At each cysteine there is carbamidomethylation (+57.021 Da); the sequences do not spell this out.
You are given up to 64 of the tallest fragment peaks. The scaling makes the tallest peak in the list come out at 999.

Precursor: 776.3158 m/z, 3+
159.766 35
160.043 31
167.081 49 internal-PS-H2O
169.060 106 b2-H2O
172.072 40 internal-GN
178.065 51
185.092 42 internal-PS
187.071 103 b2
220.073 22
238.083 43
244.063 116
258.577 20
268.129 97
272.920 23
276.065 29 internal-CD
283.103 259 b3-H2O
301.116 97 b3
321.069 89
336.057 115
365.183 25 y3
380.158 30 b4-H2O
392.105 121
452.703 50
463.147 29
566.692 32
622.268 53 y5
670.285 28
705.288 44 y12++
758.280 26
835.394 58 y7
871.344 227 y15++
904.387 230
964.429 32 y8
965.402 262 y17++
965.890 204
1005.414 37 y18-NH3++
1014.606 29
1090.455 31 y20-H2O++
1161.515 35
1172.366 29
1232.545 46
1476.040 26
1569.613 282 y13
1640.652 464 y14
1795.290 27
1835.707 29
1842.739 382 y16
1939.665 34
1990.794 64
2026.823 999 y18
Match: EGNPSTTACDSQDEGRPCSMK [almost certain]
Mods: only the fixed ones
Chemical formula: C88H143N29O39S3
Error: -0.2 ppm
Intensity explained: 69%
Bonds covered: 12 of 20
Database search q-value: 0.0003
Taxon: Homo sapiens
Precursor neutral mass: 2325.926 Da

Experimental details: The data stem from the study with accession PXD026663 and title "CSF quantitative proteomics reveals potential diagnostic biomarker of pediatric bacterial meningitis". Source species: Homo sapiens. Sample details: material: cerebrospinal fluid. The protease here was trypsin. Note that the instrument was Q Exactive. The peak lists were processed by MaxQuant, which moves fragments of known charge to their 1+ m/z.